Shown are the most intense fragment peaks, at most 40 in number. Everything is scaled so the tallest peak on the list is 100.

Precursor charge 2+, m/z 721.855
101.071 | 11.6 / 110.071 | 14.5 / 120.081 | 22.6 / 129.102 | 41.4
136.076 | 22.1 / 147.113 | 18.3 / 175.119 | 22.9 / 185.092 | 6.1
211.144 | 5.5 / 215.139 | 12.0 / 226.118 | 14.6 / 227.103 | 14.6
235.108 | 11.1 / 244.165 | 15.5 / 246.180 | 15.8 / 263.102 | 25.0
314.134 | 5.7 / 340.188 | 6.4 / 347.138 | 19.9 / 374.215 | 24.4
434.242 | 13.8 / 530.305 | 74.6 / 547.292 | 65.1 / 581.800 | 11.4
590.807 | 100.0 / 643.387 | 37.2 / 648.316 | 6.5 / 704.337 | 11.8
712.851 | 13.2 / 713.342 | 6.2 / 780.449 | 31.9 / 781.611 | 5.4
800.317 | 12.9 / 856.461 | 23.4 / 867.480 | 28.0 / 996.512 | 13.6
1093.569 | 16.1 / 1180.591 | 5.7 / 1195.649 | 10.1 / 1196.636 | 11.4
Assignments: y1 +R 175.12 | y3 +AQ 374.22 | y5 +GV 530.31 | y6 +I 643.39 | y7 +H 780.45 | y8 +S 867.48 | y8(2+) 434.24 | y9 +E 996.51 | y10 +P 1093.57 | y10(2+) 547.29 | y11 +S 1180.59 | y11(2+) 590.81 | y12(2+) +D 648.32 | b2 +FD 263.10 | b7 800.32 | y11-18(2+) 581.80 | a2 235.11 | precursor-18(2+) 712.85 | precursor-17(2+) 713.34 | int(SP) 185.09 | int(PE) 227.10 | int(SPE) 314.13 | immonium Q 101.07 | immonium H 110.07 | immonium F 120.08
Plausible peptides:
* FDSPESHIGVAQR [very high]
Formula: C62H95N19O21; Monoisotopic mass: 1441.6950 Da; Matched intensity: 72%; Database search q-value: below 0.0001; Source protein: Cystathionine beta-synthase (NEMVEDRAFT_v1g204029, A7RYI9); Residues: 179-191; Species: Nematostella vectensis; Measured neutral mass: 1441.695 Da; Stretches of unproven order: G9-V10, A11-Q12

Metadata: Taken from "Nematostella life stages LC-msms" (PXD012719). Organism: Nematostella vectensis. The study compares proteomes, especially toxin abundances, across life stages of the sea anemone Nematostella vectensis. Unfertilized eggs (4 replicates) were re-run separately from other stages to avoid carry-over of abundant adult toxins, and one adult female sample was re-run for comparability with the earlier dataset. Digestion: trypsin. MS instrument: Q Exactive | fragmentation: HCD.